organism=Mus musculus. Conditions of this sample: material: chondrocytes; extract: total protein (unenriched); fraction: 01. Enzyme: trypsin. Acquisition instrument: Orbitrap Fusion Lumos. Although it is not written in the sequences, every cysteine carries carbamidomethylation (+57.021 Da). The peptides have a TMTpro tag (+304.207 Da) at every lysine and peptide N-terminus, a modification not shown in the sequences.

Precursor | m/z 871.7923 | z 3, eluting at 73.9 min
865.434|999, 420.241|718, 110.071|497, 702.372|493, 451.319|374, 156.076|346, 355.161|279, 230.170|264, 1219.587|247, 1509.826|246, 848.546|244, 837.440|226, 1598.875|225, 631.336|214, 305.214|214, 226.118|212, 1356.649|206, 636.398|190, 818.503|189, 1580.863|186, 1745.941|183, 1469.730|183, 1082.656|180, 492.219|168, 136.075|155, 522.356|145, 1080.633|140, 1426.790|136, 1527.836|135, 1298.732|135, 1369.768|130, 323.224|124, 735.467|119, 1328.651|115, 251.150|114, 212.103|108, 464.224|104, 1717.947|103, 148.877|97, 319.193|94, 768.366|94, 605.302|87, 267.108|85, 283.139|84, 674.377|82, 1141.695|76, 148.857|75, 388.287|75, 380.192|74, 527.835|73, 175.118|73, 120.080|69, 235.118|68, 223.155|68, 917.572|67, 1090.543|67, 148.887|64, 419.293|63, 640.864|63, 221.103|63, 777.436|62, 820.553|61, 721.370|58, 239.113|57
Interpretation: DPNAYPQEHLYVM(ox)VNAK [confident]
Chemical formula: C105[13C]14H183N25[15N]4O34S; Explained intensity: 65%; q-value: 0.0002; Measured neutral mass: 2612.355 Da
Fragment ions:
865.434|999 b5, 420.241|718 b1, 110.071|497 immonium H, 702.372|493 b4, 451.319|374 y1, 156.076|346 ?, 355.161|279 internal PQE, 230.170|264 ?, 1219.587|247 b8, 1509.826|246 ?, 848.546|244 ?, 837.440|226 a5, 1598.875|225 ?, 631.336|214 b3, 305.214|214 tag ion, 226.118|212 internal PQ, 1356.649|206 b9, 636.398|190 y3, 818.503|189 y5-64, 1580.863|186 ?, 1745.941|183 ?, 1469.730|183 b10, 1082.656|180 ?, 492.219|168 internal PQEH, 136.075|155 immonium Y, 522.356|145 y2, 1080.633|140 y7-64, 1426.790|136 ?, 1527.836|135 ?, 1298.732|135 ?, 1369.768|130 ?, 323.224|124 ?, 735.467|119 y4, 1328.651|115 a9, 251.150|114 internal HL, 212.103|108 internal PN, 464.224|104 ?, 1717.947|103 ?, 148.877|97 ?, 319.193|94 ?, 768.366|94 internal PQEHLY, 605.302|87 internal PQEHL, 267.108|85 internal EH, 283.139|84 internal PNA, 674.377|82 a4, 1141.695|76 ?, 148.857|75 ?, 388.287|75 ?, 380.192|74 internal EHL, 527.835|73 ?, 175.118|73 ?, 120.080|69 ?, 235.118|68 ?, 223.155|68 internal HL-28, 917.572|67 y6-64, 1090.543|67 b7, 148.887|64 ?, 419.293|63 ?, 640.864|63 ?, 221.103|63 ?, 777.436|62 ?, 820.553|61 ?, 721.370|58 ?, 239.113|57 internal EH-28